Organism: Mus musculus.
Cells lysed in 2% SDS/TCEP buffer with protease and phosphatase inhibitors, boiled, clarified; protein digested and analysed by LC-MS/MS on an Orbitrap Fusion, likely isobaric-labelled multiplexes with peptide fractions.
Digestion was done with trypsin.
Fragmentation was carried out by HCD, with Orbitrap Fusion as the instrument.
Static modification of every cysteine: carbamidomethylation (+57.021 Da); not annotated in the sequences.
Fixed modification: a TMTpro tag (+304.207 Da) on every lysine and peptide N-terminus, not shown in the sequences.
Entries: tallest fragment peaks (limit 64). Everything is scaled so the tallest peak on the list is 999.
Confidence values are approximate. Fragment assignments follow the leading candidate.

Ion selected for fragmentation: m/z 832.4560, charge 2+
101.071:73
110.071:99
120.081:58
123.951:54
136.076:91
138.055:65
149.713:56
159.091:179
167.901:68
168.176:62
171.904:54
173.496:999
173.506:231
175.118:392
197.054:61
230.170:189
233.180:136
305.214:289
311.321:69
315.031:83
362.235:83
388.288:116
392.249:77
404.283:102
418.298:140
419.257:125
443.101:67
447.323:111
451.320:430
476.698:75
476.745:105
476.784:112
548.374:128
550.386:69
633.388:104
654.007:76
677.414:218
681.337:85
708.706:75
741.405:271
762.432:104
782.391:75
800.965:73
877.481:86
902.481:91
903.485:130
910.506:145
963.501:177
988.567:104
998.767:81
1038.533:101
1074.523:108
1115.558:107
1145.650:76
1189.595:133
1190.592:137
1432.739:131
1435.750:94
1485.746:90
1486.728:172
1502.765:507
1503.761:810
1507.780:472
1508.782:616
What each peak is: imm. Q = 101.071 | imm. W = 159.091 | y(1) = 175.118 | tag ion = 305.214 | b(1) = 362.235 | a(2) = 447.323 | b(4) = 633.388 | b(5) = 762.432 | y(7) = 902.481 | b(7) = 963.501 | y(10) = 1189.595 | y(10) iso1 = 1190.592
Best match: GISAENSWQIVR
Confidence in the match: 0.90
Formula: C67[13C]7H119N19[15N]2O22 | Mass error: -2.4 ppm | Backbone bonds with an ion: 6 of 11 | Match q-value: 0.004 | Protein match: PX domain-containing protein kinase-like protein (Pxk, Q8BX57) | Residues: 43-54